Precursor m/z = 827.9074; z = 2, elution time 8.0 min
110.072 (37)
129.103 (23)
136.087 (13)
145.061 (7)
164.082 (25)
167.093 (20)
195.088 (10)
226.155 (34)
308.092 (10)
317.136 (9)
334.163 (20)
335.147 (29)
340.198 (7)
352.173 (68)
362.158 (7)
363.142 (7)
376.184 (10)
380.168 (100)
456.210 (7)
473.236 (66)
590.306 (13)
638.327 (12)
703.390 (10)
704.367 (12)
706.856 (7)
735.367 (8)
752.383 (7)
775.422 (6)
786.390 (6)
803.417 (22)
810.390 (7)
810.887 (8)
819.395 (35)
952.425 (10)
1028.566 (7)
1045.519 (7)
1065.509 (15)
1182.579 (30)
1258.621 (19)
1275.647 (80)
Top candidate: ANGHPILNNNHPKND [99%]
Modifications: none; Share of listed intensity explained: 77%; Cleavages seen: 9 of 14; Protein: Ceramide synthase 2 (Cers2, Q924Z4); Location: 366-380; Observed mass: 1653.800 Da; Order not shown by the fragments: A1-N2, P5-I6, N14-D15
Assigned peaks: immonium H at 110.072; GH-28 internal at 167.093; GH internal at 195.088; PK internal at 226.155; PKN internal at 340.198; a4 at 352.173; b4-18 at 362.158; b4-17 at 363.142; y3 at 376.184; b4 at 380.168; y4-17 at 456.210; y4 at 473.236; b6 at 590.306; y11^2 at 638.327; b7 at 703.390; b13^2 at 704.367; y12^2 at 706.856; y13^2 at 735.367; b14-18^2 at 752.383; precursor-17^2 at 819.395; y8 at 952.425; b10 at 1045.519; y9 at 1065.509; b11 at 1182.579; y11-17 at 1258.621; y11 at 1275.647

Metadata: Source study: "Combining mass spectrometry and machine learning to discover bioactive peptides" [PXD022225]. Species: Mus musculus. Sample details: material: liver; strain: C57BL/KS; genotype: Lepr db/+; health: lean control; time: age 15 weeks. The workflow contained no protease digestion step. How were the ions fragmented? By HCD.